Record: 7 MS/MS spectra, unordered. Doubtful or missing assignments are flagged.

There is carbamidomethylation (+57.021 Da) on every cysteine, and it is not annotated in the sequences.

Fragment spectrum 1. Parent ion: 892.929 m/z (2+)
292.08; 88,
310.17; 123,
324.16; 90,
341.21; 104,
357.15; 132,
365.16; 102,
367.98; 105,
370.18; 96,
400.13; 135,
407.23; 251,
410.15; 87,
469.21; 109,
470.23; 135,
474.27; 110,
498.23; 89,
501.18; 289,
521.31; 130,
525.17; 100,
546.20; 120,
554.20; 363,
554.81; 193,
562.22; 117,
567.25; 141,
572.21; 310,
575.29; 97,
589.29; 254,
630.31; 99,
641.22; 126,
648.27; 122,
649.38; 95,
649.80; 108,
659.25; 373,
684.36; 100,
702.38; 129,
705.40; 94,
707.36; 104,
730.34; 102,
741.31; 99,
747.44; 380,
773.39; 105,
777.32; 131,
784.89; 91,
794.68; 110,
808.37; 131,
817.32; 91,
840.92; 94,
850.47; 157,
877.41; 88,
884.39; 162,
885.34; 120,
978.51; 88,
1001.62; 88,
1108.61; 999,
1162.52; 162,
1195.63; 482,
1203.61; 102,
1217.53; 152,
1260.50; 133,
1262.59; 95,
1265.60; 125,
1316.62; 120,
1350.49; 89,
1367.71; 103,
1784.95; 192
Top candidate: ECQTASPYTVQLPYK
How sure: 90%
Order taken from the database: E1-Q3, T4-A5, P7-T9, V10-L12, Y14-K15
Marked peaks:
292.08; 88 [n/a],
310.17; 123 [y2],
324.16; 90 [n/a],
341.21; 104 [n/a],
357.15; 132 [n/a],
365.16; 102 [n/a],
367.98; 105 [n/a],
370.18; 96 [n/a],
400.13; 135 [b3-H2O],
407.23; 251 [y3],
410.15; 87 [n/a],
469.21; 109 [n/a],
470.23; 135 [n/a],
474.27; 110 [n/a],
498.23; 89 [n/a],
501.18; 289 [b4-H2O],
521.31; 130 [n/a],
525.17; 100 [n/a],
546.20; 120 [n/a],
554.20; 363 [n/a],
554.81; 193 [y9++],
562.22; 117 [n/a],
567.25; 141 [n/a],
572.21; 310 [b5-H2O],
575.29; 97 [n/a],
589.29; 254 [internal PYTVQ],
630.31; 99 [n/a],
641.22; 126 [n/a],
648.27; 122 [n/a],
649.38; 95 [n/a],
649.80; 108 [n/a],
659.25; 373 [b6-H2O],
684.36; 100 [y12++],
702.38; 129 [internal PYTVQL],
705.40; 94 [n/a],
707.36; 104 [n/a],
730.34; 102 [n/a],
741.31; 99 [n/a],
747.44; 380 [y6],
773.39; 105 [n/a],
777.32; 131 [n/a],
784.89; 91 [n/a],
794.68; 110 [n/a],
808.37; 131 [n/a],
817.32; 91 [n/a],
840.92; 94 [n/a],
850.47; 157 [n/a],
877.41; 88 [n/a],
884.39; 162 [n/a],
885.34; 120 [n/a],
978.51; 88 [n/a],
1001.62; 88 [n/a],
1108.61; 999 [y9],
1162.52; 162 [n/a],
1195.63; 482 [y10],
1203.61; 102 [n/a],
1217.53; 152 [n/a],
1260.50; 133 [n/a],
1262.59; 95 [n/a],
1265.60; 125 [n/a],
1316.62; 120 [n/a],
1350.49; 89 [n/a],
1367.71; 103 [y12],
1784.95; 192 [n/a]

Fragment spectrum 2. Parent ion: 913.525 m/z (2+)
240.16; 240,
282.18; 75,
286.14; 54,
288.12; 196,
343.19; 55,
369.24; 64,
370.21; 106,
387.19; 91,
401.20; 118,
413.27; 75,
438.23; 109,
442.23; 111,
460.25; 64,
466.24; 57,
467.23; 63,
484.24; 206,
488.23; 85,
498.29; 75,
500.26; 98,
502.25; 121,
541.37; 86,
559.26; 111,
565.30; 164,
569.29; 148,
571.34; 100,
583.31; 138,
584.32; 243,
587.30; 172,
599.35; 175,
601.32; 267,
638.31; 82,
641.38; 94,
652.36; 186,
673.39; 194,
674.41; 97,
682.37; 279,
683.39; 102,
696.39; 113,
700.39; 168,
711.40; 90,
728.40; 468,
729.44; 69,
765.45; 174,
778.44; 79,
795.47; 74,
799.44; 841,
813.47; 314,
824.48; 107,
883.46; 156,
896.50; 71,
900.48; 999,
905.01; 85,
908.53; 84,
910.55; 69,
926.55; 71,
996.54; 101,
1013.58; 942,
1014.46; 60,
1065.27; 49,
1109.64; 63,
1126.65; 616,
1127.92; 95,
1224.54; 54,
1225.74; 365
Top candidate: TLTADVVLLTASGPALQR
How sure: 90%
Order taken from the database: T1-D5, G13-R18
Marked peaks:
240.16; 240 [n/a],
282.18; 75 [n/a],
286.14; 54 [internal ADV],
288.12; 196 [internal TAD],
343.19; 55 [n/a],
369.24; 64 [n/a],
370.21; 106 [n/a],
387.19; 91 [internal TADV],
401.20; 118 [internal LTAD],
413.27; 75 [n/a],
438.23; 109 [n/a],
442.23; 111 [y9-NH3++],
460.25; 64 [n/a],
466.24; 57 [n/a],
467.23; 63 [n/a],
484.24; 206 [b5-H2O],
488.23; 85 [n/a],
498.29; 75 [y10-H2O++],
500.26; 98 [n/a],
502.25; 121 [b5],
541.37; 86 [n/a],
559.26; 111 [n/a],
565.30; 164 [n/a],
569.29; 148 [n/a],
571.34; 100 [n/a],
583.31; 138 [b6-H2O],
584.32; 243 [n/a],
587.30; 172 [n/a],
599.35; 175 [n/a],
601.32; 267 [b6],
638.31; 82 [n/a],
641.38; 94 [y6],
652.36; 186 [n/a],
673.39; 194 [n/a],
674.41; 97 [n/a],
682.37; 279 [b7-H2O],
683.39; 102 [n/a],
696.39; 113 [n/a],
700.39; 168 [b7],
711.40; 90 [y14-H2O++],
728.40; 468 [y7],
729.44; 69 [n/a],
765.45; 174 [n/a],
778.44; 79 [n/a],
795.47; 74 [b8-H2O],
799.44; 841 [y8],
813.47; 314 [b8],
824.48; 107 [n/a],
883.46; 156 [y9-NH3],
896.50; 71 [n/a],
900.48; 999 [y9],
905.01; 85 [parent-NH3++],
908.53; 84 [b9-H2O],
910.55; 69 [n/a],
926.55; 71 [b9],
996.54; 101 [y10-NH3],
1013.58; 942 [y10],
1014.46; 60 [n/a],
1065.27; 49 [n/a],
1109.64; 63 [y11-NH3],
1126.65; 616 [y11],
1127.92; 95 [n/a],
1224.54; 54 [n/a],
1225.74; 365 [y12]

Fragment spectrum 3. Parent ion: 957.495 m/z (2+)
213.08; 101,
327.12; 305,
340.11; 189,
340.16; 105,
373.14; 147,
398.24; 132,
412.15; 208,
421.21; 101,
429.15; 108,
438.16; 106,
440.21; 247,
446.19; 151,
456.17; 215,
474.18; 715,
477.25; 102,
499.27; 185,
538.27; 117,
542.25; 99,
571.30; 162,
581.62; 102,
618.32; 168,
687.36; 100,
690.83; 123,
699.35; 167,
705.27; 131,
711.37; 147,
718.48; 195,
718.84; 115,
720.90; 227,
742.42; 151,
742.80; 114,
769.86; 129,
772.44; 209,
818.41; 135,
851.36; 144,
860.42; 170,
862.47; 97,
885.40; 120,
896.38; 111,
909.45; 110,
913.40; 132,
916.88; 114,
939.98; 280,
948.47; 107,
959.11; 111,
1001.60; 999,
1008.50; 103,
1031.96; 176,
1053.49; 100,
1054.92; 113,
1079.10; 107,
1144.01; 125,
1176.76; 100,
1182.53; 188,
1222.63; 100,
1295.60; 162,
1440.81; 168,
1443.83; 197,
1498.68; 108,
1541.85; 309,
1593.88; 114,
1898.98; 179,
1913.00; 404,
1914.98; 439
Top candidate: EGDATPDNIPADIVFVLK
How sure: 60%
Other candidates: another sequence or form (40%)
Marked peaks:
213.08; 101 [n/a],
327.12; 305 [n/a],
340.11; 189 [n/a],
340.16; 105 [n/a],
373.14; 147 [b4],
398.24; 132 [n/a],
412.15; 208 [n/a],
421.21; 101 [n/a],
429.15; 108 [n/a],
438.16; 106 [n/a],
440.21; 247 [internal PDNI],
446.19; 151 [a5],
456.17; 215 [b5-H2O],
474.18; 715 [b5],
477.25; 102 [n/a],
499.27; 185 [n/a],
538.27; 117 [n/a],
542.25; 99 [n/a],
571.30; 162 [n/a],
581.62; 102 [n/a],
618.32; 168 [n/a],
687.36; 100 [n/a],
690.83; 123 [n/a],
699.35; 167 [n/a],
705.27; 131 [n/a],
711.37; 147 [n/a],
718.48; 195 [y6],
718.84; 115 [n/a],
720.90; 227 [y13++],
742.42; 151 [n/a],
742.80; 114 [n/a],
769.86; 129 [n/a],
772.44; 209 [n/a],
818.41; 135 [n/a],
851.36; 144 [n/a],
860.42; 170 [n/a],
862.47; 97 [n/a],
885.40; 120 [a9],
896.38; 111 [n/a],
909.45; 110 [n/a],
913.40; 132 [b9],
916.88; 114 [n/a],
939.98; 280 [n/a],
948.47; 107 [parent-H2O++],
959.11; 111 [n/a],
1001.60; 999 [y9],
1008.50; 103 [n/a],
1031.96; 176 [n/a],
1053.49; 100 [n/a],
1054.92; 113 [n/a],
1079.10; 107 [n/a],
1144.01; 125 [n/a],
1176.76; 100 [n/a],
1182.53; 188 [n/a],
1222.63; 100 [n/a],
1295.60; 162 [n/a],
1440.81; 168 [y13],
1443.83; 197 [n/a],
1498.68; 108 [n/a],
1541.85; 309 [y14],
1593.88; 114 [n/a],
1898.98; 179 [n/a],
1913.00; 404 [n/a],
1914.98; 439 [n/a]

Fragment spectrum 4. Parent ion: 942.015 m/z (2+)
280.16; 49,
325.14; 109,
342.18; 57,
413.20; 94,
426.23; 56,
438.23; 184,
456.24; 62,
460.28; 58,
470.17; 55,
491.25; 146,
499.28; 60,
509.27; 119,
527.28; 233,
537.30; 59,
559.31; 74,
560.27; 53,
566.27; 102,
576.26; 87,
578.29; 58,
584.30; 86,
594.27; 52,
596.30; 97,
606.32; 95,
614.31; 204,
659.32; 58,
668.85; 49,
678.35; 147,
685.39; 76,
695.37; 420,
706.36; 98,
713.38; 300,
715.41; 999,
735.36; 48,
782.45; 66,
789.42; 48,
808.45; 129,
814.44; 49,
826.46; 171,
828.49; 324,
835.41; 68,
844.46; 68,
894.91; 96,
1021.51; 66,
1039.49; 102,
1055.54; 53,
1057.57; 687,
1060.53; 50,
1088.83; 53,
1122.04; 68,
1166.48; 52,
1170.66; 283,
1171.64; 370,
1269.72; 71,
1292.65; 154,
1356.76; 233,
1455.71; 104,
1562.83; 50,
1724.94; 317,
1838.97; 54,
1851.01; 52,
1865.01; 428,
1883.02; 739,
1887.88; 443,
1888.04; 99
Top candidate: TGPSLASVLNDLPSAATLR
How sure: 99%
Order taken from the database: T1-G2, P3-L5, N10-D11, P13-A15, A16-R19
Marked peaks:
280.16; 49 [n/a],
325.14; 109 [b4-H2O],
342.18; 57 [n/a],
413.20; 94 [internal DLPS],
426.23; 56 [n/a],
438.23; 184 [b5-H2O],
456.24; 62 [b5],
460.28; 58 [y4],
470.17; 55 [n/a],
491.25; 146 [n/a],
499.28; 60 [n/a],
509.27; 119 [b6-H2O],
527.28; 233 [b6],
537.30; 59 [n/a],
559.31; 74 [n/a],
560.27; 53 [n/a],
566.27; 102 [n/a],
576.26; 87 [n/a],
578.29; 58 [n/a],
584.30; 86 [n/a],
594.27; 52 [n/a],
596.30; 97 [b7-H2O],
606.32; 95 [n/a],
614.31; 204 [b7],
659.32; 58 [n/a],
668.85; 49 [n/a],
678.35; 147 [n/a],
685.39; 76 [a8],
695.37; 420 [b8-H2O],
706.36; 98 [n/a],
713.38; 300 [b8],
715.41; 999 [y7],
735.36; 48 [n/a],
782.45; 66 [n/a],
789.42; 48 [n/a],
808.45; 129 [b9-H2O],
814.44; 49 [n/a],
826.46; 171 [b9],
828.49; 324 [y8],
835.41; 68 [n/a],
844.46; 68 [n/a],
894.91; 96 [n/a],
1021.51; 66 [n/a],
1039.49; 102 [n/a],
1055.54; 53 [b11],
1057.57; 687 [y10],
1060.53; 50 [n/a],
1088.83; 53 [n/a],
1122.04; 68 [n/a],
1166.48; 52 [n/a],
1170.66; 283 [y11],
1171.64; 370 [n/a],
1269.72; 71 [y12],
1292.65; 154 [n/a],
1356.76; 233 [y13],
1455.71; 104 [n/a],
1562.83; 50 [n/a],
1724.94; 317 [y17],
1838.97; 54 [n/a],
1851.01; 52 [n/a],
1865.01; 428 [n/a],
1883.02; 739 [parent],
1887.88; 443 [n/a],
1888.04; 99 [n/a]

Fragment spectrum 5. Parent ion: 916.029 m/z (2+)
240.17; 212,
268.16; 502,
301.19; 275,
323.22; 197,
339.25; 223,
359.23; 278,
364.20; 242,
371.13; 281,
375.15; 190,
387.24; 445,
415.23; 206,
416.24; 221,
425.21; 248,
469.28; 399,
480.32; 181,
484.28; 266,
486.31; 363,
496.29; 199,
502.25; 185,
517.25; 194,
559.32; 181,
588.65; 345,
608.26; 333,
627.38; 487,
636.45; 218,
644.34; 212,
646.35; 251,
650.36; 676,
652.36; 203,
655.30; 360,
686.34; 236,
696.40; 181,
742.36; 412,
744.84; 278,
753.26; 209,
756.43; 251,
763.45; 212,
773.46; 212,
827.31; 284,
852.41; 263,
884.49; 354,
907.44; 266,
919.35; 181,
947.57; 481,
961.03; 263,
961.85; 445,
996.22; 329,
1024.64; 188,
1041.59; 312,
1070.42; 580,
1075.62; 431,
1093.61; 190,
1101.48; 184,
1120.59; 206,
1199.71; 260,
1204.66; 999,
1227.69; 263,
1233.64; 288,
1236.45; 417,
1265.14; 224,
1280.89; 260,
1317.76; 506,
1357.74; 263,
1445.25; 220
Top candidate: GPLVFLEQALIQYALR
How sure: 98%
Order taken from the database: G1-L3, V4-F5, A9-L10, Q12-Y13, A14-R16
Marked peaks:
240.17; 212 [n/a],
268.16; 502 [b3],
301.19; 275 [n/a],
323.22; 197 [n/a],
339.25; 223 [n/a],
359.23; 278 [y3],
364.20; 242 [n/a],
371.13; 281 [n/a],
375.15; 190 [n/a],
387.24; 445 [n/a],
415.23; 206 [n/a],
416.24; 221 [n/a],
425.21; 248 [n/a],
469.28; 399 [n/a],
480.32; 181 [n/a],
484.28; 266 [n/a],
486.31; 363 [n/a],
496.29; 199 [b5-H2O],
502.25; 185 [n/a],
517.25; 194 [n/a],
559.32; 181 [n/a],
588.65; 345 [n/a],
608.26; 333 [n/a],
627.38; 487 [b6],
636.45; 218 [n/a],
644.34; 212 [n/a],
646.35; 251 [n/a],
650.36; 676 [y5],
652.36; 203 [n/a],
655.30; 360 [n/a],
686.34; 236 [n/a],
696.40; 181 [n/a],
742.36; 412 [n/a],
744.84; 278 [n/a],
753.26; 209 [n/a],
756.43; 251 [b7],
763.45; 212 [y6],
773.46; 212 [n/a],
827.31; 284 [n/a],
852.41; 263 [n/a],
884.49; 354 [b8],
907.44; 266 [n/a],
919.35; 181 [n/a],
947.57; 481 [y8],
961.03; 263 [n/a],
961.85; 445 [n/a],
996.22; 329 [n/a],
1024.64; 188 [n/a],
1041.59; 312 [n/a],
1070.42; 580 [n/a],
1075.62; 431 [y9],
1093.61; 190 [n/a],
1101.48; 184 [n/a],
1120.59; 206 [n/a],
1199.71; 260 [n/a],
1204.66; 999 [y10],
1227.69; 263 [n/a],
1233.64; 288 [n/a],
1236.45; 417 [n/a],
1265.14; 224 [n/a],
1280.89; 260 [n/a],
1317.76; 506 [y11],
1357.74; 263 [n/a],
1445.25; 220 [n/a]

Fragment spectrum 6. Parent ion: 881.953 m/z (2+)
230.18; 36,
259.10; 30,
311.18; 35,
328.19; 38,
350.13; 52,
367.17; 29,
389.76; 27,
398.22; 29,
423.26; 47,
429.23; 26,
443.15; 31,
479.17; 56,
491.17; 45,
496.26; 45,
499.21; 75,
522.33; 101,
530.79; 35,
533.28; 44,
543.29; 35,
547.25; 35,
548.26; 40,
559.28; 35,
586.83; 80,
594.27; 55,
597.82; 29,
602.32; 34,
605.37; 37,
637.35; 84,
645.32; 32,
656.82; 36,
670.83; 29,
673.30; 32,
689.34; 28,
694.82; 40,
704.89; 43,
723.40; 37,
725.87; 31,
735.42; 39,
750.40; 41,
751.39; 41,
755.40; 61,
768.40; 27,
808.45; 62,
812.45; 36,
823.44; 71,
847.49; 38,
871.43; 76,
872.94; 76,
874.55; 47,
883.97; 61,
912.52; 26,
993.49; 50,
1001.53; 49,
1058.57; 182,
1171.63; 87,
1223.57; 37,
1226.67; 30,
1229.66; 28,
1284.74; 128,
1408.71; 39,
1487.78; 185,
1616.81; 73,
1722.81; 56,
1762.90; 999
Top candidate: EFSDILGHQVDVLYK
How sure: 99%
Order taken from the database: E1-D4, H8-V10, L13-Y14
Marked peaks:
230.18; 36 [n/a],
259.10; 30 [b2-H2O],
311.18; 35 [n/a],
328.19; 38 [n/a],
350.13; 52 [internal FSD],
367.17; 29 [n/a],
389.76; 27 [n/a],
398.22; 29 [n/a],
423.26; 47 [y3],
429.23; 26 [internal SDIL],
443.15; 31 [n/a],
479.17; 56 [b4],
491.17; 45 [n/a],
496.26; 45 [n/a],
499.21; 75 [n/a],
522.33; 101 [y4],
530.79; 35 [n/a],
533.28; 44 [n/a],
543.29; 35 [n/a],
547.25; 35 [n/a],
548.26; 40 [n/a],
559.28; 35 [n/a],
586.83; 80 [n/a],
594.27; 55 [n/a],
597.82; 29 [n/a],
602.32; 34 [n/a],
605.37; 37 [n/a],
637.35; 84 [y5],
645.32; 32 [n/a],
656.82; 36 [n/a],
670.83; 29 [b12++],
673.30; 32 [n/a],
689.34; 28 [n/a],
694.82; 40 [n/a],
704.89; 43 [n/a],
723.40; 37 [n/a],
725.87; 31 [n/a],
735.42; 39 [n/a],
750.40; 41 [n/a],
751.39; 41 [n/a],
755.40; 61 [n/a],
768.40; 27 [n/a],
808.45; 62 [n/a],
812.45; 36 [n/a],
823.44; 71 [n/a],
847.49; 38 [n/a],
871.43; 76 [n/a],
872.94; 76 [parent-H2O++],
874.55; 47 [n/a],
883.97; 61 [n/a],
912.52; 26 [n/a],
993.49; 50 [n/a],
1001.53; 49 [y8],
1058.57; 182 [y9],
1171.63; 87 [y10],
1223.57; 37 [b11-H2O],
1226.67; 30 [n/a],
1229.66; 28 [n/a],
1284.74; 128 [y11],
1408.71; 39 [n/a],
1487.78; 185 [n/a],
1616.81; 73 [b14],
1722.81; 56 [n/a],
1762.90; 999 [parent]

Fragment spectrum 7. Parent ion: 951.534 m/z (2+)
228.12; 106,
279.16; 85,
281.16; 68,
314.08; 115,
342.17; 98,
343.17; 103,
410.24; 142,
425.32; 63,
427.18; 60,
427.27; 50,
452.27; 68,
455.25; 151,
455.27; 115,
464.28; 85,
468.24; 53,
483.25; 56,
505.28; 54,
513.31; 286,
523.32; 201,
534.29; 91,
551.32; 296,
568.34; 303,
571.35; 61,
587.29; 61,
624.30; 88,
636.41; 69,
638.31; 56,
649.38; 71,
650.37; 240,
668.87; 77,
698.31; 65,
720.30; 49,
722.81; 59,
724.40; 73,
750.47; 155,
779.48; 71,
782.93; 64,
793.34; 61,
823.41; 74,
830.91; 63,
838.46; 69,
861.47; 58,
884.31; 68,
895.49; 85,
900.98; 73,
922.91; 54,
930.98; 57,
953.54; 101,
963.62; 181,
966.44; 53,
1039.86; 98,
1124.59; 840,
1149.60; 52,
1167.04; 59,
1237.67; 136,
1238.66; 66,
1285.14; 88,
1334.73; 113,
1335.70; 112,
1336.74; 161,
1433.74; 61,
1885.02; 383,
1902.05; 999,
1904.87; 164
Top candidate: LLNNLPLPDYVHPQLR
How sure: 90%
Order taken from the database: P8-V11, P13-R16
Marked peaks:
228.12; 106 [n/a],
279.16; 85 [n/a],
281.16; 68 [n/a],
314.08; 115 [n/a],
342.17; 98 [n/a],
343.17; 103 [n/a],
410.24; 142 [n/a],
425.32; 63 [n/a],
427.18; 60 [n/a],
427.27; 50 [a4],
452.27; 68 [n/a],
455.25; 151 [n/a],
455.27; 115 [b4],
464.28; 85 [n/a],
468.24; 53 [n/a],
483.25; 56 [n/a],
505.28; 54 [n/a],
513.31; 286 [y4],
523.32; 201 [n/a],
534.29; 91 [n/a],
551.32; 296 [b5-NH3],
568.34; 303 [b5],
571.35; 61 [n/a],
587.29; 61 [n/a],
624.30; 88 [n/a],
636.41; 69 [n/a],
638.31; 56 [n/a],
649.38; 71 [n/a],
650.37; 240 [y5],
668.87; 77 [n/a],
698.31; 65 [n/a],
720.30; 49 [n/a],
722.81; 59 [n/a],
724.40; 73 [y12++],
750.47; 155 [n/a],
779.48; 71 [n/a],
782.93; 64 [n/a],
793.34; 61 [n/a],
823.41; 74 [n/a],
830.91; 63 [n/a],
838.46; 69 [y14++],
861.47; 58 [n/a],
884.31; 68 [n/a],
895.49; 85 [y7-NH3],
900.98; 73 [n/a],
922.91; 54 [n/a],
930.98; 57 [n/a],
953.54; 101 [n/a],
963.62; 181 [n/a],
966.44; 53 [n/a],
1039.86; 98 [n/a],
1124.59; 840 [y9],
1149.60; 52 [n/a],
1167.04; 59 [n/a],
1237.67; 136 [y10],
1238.66; 66 [n/a],
1285.14; 88 [n/a],
1334.73; 113 [y11],
1335.70; 112 [n/a],
1336.74; 161 [n/a],
1433.74; 61 [n/a],
1885.02; 383 [n/a],
1902.05; 999 [parent],
1904.87; 164 [n/a]

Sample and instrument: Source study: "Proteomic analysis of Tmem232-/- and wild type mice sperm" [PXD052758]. Source organism: Mus musculus. Sperm lysed in 8 M urea with protease inhibitors, sonicated, BCA-quantified, trypsin-digested, TMT-labelled; UPLC coupled to timsTOF Pro; MaxQuant search against UniProt mouse. The protease used was trypsin. The data come from timsTOF Pro. Charge deconvolution was applied to those fragments whose charge was readable.